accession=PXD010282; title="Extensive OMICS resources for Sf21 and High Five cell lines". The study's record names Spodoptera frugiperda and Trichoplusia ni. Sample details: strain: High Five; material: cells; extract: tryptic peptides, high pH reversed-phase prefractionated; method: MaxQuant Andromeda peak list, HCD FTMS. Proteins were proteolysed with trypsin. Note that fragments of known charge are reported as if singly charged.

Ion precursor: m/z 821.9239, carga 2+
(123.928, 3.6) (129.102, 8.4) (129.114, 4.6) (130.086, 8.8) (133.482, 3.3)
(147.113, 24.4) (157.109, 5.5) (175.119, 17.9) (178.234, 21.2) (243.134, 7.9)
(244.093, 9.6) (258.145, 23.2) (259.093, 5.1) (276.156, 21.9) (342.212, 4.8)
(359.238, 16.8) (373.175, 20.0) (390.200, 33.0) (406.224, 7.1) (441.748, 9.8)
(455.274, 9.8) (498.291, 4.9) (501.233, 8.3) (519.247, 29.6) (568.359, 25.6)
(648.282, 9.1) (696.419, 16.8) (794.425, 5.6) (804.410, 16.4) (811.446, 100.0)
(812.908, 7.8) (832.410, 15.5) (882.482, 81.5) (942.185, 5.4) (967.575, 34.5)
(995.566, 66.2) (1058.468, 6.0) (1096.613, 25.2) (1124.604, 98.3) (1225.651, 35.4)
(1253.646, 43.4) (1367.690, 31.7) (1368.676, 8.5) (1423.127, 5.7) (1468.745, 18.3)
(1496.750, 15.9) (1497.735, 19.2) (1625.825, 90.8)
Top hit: RQVALQDALEENEK
Certainty: 99%
Modified residues: none | Formula: C68H115N21O26 | Monoisotopic mass: 1641.8322 Da | Explained intensity: 80% | Cleavages seen: 10 of 13 | Source protein: Geminin (LOC113498846, A0A7E5W2R0) | Taxon: Trichoplusia ni
Assigned peaks: 147.113 [y1]; 276.156 [y2]; 390.200 [y3]; 519.247 [y4]; 648.282 [y5]; 832.410 [y7]; 455.274 [b4]; 568.359 [b5]; 696.419 [b6]; 811.446 [b7]; 406.224 [b7++]; 882.482 [b8]; 441.748 [b8++]; 995.566 [b9]; 498.291 [b9++]; 1124.604 [b10]; 1253.646 [b11]; 1367.690 [b12]; 1496.750 [b13]; 129.102 [y1-H2O]; 130.086 [y1-NH3]; 258.145 [y2-H2O]; 373.175 [y3-NH3]; 501.233 [y4-H2O]; 1058.468 [y9-NH3]; 1468.745 [y13-H2O]; 794.425 [b7-NH3]; 129.114 [a1]; 967.575 [a9]; 1096.613 [a10]; 1225.651 [a11]; 812.908 [p-H2O++]; 243.134 [internal LE]; 244.093 [internal QD]; 259.093 [internal EE]